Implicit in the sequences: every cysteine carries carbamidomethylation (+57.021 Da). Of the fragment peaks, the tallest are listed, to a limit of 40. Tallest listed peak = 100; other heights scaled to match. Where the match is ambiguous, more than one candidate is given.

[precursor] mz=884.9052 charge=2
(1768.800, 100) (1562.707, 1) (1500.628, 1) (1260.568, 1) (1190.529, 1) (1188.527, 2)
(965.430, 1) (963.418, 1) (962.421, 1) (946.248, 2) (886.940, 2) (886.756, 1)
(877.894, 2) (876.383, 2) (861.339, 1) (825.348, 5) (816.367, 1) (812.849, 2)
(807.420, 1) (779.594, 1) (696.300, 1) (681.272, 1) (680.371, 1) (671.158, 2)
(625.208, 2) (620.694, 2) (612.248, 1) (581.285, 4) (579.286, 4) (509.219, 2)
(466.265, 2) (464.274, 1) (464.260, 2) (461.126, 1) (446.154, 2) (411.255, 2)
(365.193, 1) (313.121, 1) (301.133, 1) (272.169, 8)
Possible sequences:
1. HAGVVDLDHEDGHDPR - secure
Modifications: none
Formula: C73H109N25O27
Calculated monoisotopic mass: 1767.7925 Da
Explained intensity: 78%
Cleavages seen: 9 of 15
Protein match: 2'-deoxycytidine 5'-triphosphate deaminase (CCNA_02320, A0A0H3C8S3)
Protein positions: 196-211
Species: Caulobacter vibrioides
Observed mass: 1767.796 Da
Explained peaks: y2 at 272.169, b4 at 365.193, b5 at 464.260, b6 at 579.286, y5 at 581.285, y6 at 696.300, y15^2 at 816.367, y7 at 825.348, precursor-NH3^2 at 876.383, y8 at 962.421, y8 iso1 at 963.418, b11 at 1188.527, y10 at 1190.529, precursor at 1768.800

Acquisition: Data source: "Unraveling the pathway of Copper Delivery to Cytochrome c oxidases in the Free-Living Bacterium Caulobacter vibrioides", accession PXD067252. organism=Caulobacter vibrioides NA1000. The enzyme used for digestion was trypsin. Acquisition instrument: timsTOF Pro.